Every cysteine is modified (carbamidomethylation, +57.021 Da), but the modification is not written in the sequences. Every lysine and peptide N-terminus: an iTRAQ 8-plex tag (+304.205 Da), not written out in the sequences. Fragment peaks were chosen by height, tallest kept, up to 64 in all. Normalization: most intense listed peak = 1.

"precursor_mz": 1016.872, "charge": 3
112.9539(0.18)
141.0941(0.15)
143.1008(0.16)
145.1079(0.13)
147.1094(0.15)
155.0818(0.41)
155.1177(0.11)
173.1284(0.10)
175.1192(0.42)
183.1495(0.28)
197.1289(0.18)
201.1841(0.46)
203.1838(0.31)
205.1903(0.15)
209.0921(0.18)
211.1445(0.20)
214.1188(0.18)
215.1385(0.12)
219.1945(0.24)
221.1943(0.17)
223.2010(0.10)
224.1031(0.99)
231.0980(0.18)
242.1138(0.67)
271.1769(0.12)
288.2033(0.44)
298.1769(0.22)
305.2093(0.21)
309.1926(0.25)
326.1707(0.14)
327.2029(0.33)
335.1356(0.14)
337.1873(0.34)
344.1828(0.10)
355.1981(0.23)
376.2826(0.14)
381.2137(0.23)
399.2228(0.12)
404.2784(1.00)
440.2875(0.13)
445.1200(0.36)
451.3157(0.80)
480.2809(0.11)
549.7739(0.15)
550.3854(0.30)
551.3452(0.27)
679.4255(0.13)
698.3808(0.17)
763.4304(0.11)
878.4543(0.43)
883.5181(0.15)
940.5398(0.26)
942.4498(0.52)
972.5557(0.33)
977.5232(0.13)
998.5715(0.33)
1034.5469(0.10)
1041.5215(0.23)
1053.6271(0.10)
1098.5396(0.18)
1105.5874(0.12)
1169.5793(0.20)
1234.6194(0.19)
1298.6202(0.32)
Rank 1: VFM[Oxidation]EDVGAEPGSILTELGGFEVK
How sure: 0.99
Modified residues: oxidation on M3; Molecular formula: C123[13C]14H218N30[15N]2O43S; Monoisotopic mass: 3047.5987 Da; Backbone bonds with an ion: 14 of 22; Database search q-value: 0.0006; Neutral mass: 3047.594 Da; Order not shown by the fragments: E4-D5, P10-E16, G19-F20
Peak labels: int PGS-18 224.1031, int PGS 242.1138, tag ion 305.2093, int LTE-18 326.1707, int LTE 344.1828, int PGSI 355.1981, a1 376.2826, b1 404.2784, y1 451.3157, y2 550.3854, b2 551.3452, y3 679.4255, b3 698.3808, b4-64 763.4304, b5-64 878.4543, y5 883.5181, y6 940.5398, b5 942.4498, b6-64 977.5232, b7-64 1034.5469, b6 1041.5215, y7 1053.6271, b7 1098.5396, b8-64 1105.5874, b8 1169.5793, b9-64 1234.6194, b9 1298.6202

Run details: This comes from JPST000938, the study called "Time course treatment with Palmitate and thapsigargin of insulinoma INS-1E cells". The analysed material came from Rattus rattus. The peptides come from proteins digested with trypsin. Spectra were recorded on LTQ Orbitrap Velos using HCD fragmentation.